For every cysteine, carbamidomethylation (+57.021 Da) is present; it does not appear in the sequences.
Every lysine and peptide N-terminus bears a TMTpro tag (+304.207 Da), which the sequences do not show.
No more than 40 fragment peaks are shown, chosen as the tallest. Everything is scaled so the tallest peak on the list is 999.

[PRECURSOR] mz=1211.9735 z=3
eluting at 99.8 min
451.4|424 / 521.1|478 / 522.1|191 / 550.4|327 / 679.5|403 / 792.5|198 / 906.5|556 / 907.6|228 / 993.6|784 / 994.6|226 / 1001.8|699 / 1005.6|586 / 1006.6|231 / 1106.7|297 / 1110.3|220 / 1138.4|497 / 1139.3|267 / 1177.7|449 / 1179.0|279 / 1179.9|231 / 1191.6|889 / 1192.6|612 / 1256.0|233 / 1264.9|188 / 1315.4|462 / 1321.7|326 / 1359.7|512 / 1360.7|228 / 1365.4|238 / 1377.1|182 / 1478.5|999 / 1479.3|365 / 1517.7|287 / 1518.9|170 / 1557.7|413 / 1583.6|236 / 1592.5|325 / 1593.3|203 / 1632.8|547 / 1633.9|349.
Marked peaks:
451.4: y1
550.4: y2
679.5: y3
792.5: y4
993.6: y6
1106.7: y7
1177.7: y8
1001.8: y16^2
1138.4: y19^2
1315.4: y23^2
1005.6: b7
1191.6: b9
1359.7: b11
1517.7: b13
1632.8: b14
1264.9: b23^2
1478.5: b27^2
1592.5: b29^2
906.5: b6 or y5
994.6: y6+i
1006.6: b7+i
1192.6: b9+i
1360.7: b11+i
1518.9: b13+i
1633.9: b14+i
Top hit: LSQSGEVGEPAGTDPGLDDLDVALSNLEVK (90%)
Modified residues: only the fixed ones
Mass error: +1.9 ppm
Intensity explained: 73%
Bond coverage: 12 of 29
Protein: Fermitin family homolog 3 (FERMT3, Q86UX7)
Measured neutral mass: 3632.899 Da

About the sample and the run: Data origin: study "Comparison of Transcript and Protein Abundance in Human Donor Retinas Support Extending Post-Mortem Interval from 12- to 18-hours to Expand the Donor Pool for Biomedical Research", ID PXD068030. The biological source of the sample is Homo sapiens. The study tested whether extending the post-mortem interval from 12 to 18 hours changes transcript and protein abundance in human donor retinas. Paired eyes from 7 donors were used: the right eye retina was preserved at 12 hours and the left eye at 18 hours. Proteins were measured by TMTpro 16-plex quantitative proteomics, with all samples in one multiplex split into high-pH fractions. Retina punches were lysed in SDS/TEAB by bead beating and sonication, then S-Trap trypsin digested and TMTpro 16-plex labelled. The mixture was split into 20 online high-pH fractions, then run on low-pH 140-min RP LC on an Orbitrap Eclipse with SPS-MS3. Sample details: material: retina (macular punch inferior to fovea); mixed in multiplex: post-mortem interval 12 h and 18 h, 7 donors; fraction: high pH fraction 22% acetonitrile. Digestion was done with trypsin. MS instrument: Orbitrap Eclipse | fragmentation: CID. Fragments were measured at unit resolution, so match them within 0.5 m/z.